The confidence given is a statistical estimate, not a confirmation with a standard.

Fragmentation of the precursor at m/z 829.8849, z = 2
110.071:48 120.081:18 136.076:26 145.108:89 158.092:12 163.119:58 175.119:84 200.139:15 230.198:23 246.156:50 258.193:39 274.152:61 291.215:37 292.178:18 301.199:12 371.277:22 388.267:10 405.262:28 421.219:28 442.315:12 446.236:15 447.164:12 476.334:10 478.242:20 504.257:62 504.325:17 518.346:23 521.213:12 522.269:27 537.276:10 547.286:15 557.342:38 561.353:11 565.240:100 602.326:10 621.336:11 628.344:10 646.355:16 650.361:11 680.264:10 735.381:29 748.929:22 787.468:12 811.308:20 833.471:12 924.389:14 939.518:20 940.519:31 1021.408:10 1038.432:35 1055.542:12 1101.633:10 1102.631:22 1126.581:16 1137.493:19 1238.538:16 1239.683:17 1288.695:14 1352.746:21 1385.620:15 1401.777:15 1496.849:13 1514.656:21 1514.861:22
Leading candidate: [iTRAQ4plex]-EFTVNIMDTC[Carbamidomethyl]ER (prob. 99%)
Modified residues: an iTRAQ 4-plex tag on the N-terminus and carbamidomethylation on C10; Explained intensity: 46%; Bonds covered: 9 of 11; Source protein: DnaJ homolog subfamily A member 3, mitochondrial (Dnaja3, Q99M87); Organism: Mus musculus; Measured neutral mass: 1657.755 Da; Residues whose order the peaks leave open: T9-E11
Annotated peaks: 175.119 is y(1); 565.240 is y(4); 680.264 is y(5); 811.308 is y(6); 924.389 is y(7); 1038.432 is y(8); 1137.493 is y(9); 1238.538 is y(10); 1385.620 is y(11); 274.152 is b(1); 421.219 is b(2); 522.269 is b(3); 621.336 is b(4); 735.381 is b(5); 158.092 is y(1)-17; 447.164 is y(3)-17; 1021.408 is y(8)-17; 504.257 is b(3)-18; 246.156 is a(1); 120.081 is imm. F; 145.108 is cleaved tag

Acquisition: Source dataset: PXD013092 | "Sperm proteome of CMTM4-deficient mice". Material from Mus musculus was analysed. Experimental condition: material: sperm; itraq mix: Cmtm4 knockout and wild type. The protease used was trypsin. Spectrometer: Q Exactive.